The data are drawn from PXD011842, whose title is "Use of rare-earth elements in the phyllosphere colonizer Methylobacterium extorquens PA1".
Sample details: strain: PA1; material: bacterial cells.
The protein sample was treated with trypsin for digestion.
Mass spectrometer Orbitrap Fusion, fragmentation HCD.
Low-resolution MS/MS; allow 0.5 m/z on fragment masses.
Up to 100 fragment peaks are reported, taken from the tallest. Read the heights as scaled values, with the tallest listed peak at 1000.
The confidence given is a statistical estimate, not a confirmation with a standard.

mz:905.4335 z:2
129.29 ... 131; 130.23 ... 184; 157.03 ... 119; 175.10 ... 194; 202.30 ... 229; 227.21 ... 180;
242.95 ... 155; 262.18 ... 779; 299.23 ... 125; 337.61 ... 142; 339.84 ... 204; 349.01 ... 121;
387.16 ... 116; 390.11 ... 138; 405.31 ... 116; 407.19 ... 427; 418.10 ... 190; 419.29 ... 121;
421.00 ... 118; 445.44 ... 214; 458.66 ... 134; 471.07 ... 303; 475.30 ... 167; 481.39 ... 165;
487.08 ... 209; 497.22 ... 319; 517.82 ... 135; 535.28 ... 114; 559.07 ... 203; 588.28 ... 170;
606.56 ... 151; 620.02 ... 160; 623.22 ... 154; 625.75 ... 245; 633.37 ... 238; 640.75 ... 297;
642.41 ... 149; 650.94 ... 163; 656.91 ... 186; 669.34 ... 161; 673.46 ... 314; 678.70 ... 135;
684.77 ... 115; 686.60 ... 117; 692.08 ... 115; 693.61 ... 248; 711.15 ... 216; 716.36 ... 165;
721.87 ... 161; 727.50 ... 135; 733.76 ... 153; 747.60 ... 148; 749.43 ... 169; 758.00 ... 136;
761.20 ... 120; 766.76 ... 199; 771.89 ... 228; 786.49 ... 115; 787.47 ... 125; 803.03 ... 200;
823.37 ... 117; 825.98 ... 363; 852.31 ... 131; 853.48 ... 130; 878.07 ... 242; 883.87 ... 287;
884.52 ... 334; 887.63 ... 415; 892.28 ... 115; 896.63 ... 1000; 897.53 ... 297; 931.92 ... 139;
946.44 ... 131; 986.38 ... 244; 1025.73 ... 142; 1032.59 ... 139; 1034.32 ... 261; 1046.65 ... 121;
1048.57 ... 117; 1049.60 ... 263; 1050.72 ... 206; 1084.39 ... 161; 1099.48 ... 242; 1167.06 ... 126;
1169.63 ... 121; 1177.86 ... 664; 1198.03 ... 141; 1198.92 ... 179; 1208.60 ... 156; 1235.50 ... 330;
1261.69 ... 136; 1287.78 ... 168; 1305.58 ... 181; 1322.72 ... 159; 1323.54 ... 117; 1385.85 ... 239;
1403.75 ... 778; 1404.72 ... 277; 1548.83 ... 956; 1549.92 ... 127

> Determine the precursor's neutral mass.
The value is 1808.852 Da, the product of (m/z − 1.00728) and 2.

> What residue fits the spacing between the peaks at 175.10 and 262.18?
The gap equals 87.08 and corresponds to serine (S), which has a residue mass of 87.03.

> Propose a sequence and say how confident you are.
- YSRPEMTAIWSPESR - 99%

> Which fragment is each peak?
y1+ 175.10, y2+ 262.18, b3-NH3+ 390.11, b3+ 407.19, b5+ 633.37, parent-H2O++ 896.63, b9-NH3+ 1032.59, y9+ 1046.65, b9+ 1049.60, b9+ 13C 1050.72, y10+ 1177.86, b10+ 1235.50, b11-NH3+ 1305.58, b11+ 1322.72, b11+ 13C 1323.54, y12+ 1403.75, y12+ 13C 1404.72, b13+ 1548.83, b13+ 13C 1549.92